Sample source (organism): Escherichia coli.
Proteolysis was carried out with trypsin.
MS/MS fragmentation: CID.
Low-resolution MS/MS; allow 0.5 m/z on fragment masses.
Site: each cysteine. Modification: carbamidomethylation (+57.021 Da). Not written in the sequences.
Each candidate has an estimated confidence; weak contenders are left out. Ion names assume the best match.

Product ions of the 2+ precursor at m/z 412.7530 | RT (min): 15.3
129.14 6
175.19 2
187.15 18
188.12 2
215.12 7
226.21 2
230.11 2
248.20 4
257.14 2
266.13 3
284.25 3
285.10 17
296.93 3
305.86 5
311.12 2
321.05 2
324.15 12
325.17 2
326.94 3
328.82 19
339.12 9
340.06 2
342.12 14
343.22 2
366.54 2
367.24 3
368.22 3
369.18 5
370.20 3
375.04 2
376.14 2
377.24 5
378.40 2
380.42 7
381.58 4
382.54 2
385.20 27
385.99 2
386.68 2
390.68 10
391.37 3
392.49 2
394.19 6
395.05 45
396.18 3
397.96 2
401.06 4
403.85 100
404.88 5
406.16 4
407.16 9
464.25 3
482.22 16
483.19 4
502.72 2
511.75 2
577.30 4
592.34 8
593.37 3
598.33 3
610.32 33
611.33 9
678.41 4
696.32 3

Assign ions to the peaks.
403.85 is precursor-18^2, 610.32 is y5, 385.20 is y3, 187.15 is a2, 482.22 is y4, 611.33 is y5+i, 592.34 is y5-18, 215.12 is b2, 129.14 is y1-18, 577.30 is b5, 483.19 is y4+i, 678.41 is b6, 248.20 is y2, 464.25 is y4-18, 367.24 is y3-18

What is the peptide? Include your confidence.
1. TIKPHTK - confident

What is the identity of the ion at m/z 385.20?
The peak at m/z 385.20 is y3: the last 3 residues (HTK), charge 1+.